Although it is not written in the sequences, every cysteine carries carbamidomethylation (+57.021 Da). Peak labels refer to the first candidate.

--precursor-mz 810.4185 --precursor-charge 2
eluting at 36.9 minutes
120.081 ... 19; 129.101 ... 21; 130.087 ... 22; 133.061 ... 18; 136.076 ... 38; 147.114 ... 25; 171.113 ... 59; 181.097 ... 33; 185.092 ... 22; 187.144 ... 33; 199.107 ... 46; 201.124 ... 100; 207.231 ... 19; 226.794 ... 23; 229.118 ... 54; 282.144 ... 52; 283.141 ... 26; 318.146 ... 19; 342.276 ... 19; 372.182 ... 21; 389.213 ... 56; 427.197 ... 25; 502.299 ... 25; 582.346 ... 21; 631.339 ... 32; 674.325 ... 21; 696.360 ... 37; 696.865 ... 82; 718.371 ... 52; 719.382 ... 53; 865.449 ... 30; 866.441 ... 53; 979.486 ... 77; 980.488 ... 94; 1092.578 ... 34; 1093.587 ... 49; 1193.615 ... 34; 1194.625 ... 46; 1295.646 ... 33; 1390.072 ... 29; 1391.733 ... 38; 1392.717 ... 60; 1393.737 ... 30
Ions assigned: [(147.114, "y1+ +K"), (389.213, "y3+ +NQ"), (502.299, "y4+ +L"), (631.339, "y5+ +E"), (718.371, "y6+ +S"), (865.449, "y7+ +F"), (979.486, "y8+ +N"), (1092.578, "y9+ +L"), (1193.615, "y10+ +T"), (1391.733, "y12+ +PT"), (696.360, "y12++"), (229.118, "b2+ +VE"), (129.101, "y1-H2O+"), (130.087, "y1-NH3+"), (372.182, "y3-NH3+"), (201.124, "a2+"), (120.081, "Imm-F"), (980.488, "y8+ isotope"), (1194.625, "y10+ isotope")]
Putative peptide: VEPTTLNFSELNQK
Match confidence: 99%
Other possibilities: none
Modified residues: none
Formula: C71H114N18O25
Error: +1.4 ppm
Intensity explained: 49%
Cleavages seen: 10 of 13
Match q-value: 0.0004
From protein: Subtilisin-like protease (OLEA9_A053508, A0A8S0TDP1)
Location: 692-705
Species: Olea europaea
Measured neutral mass: 1618.822 Da
Order taken from the database: V1-E2, P3-T4, N12-Q13

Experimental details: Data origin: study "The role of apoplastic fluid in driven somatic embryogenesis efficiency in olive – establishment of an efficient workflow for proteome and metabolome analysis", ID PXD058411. The material is from Olea europaea subsp. europaea. Conditioned medium centrifuged, filtered (0.45/0.22 µm), lyophilized, TCA/acetone precipitated (or loaded directly), S-Trap trypsin digestion, C18 StageTip cleanup; nanoLC on 50 cm C18, 90 min gradient, Orbitrap Exploris 240 positive DDA top20 HCD. The sample: strain: cultivar Galega vulgar, embryogenic line; material: conditioned culture medium (secretome). The digestion used trypsin. Tandem mass spectra were obtained on Orbitrap Exploris 240.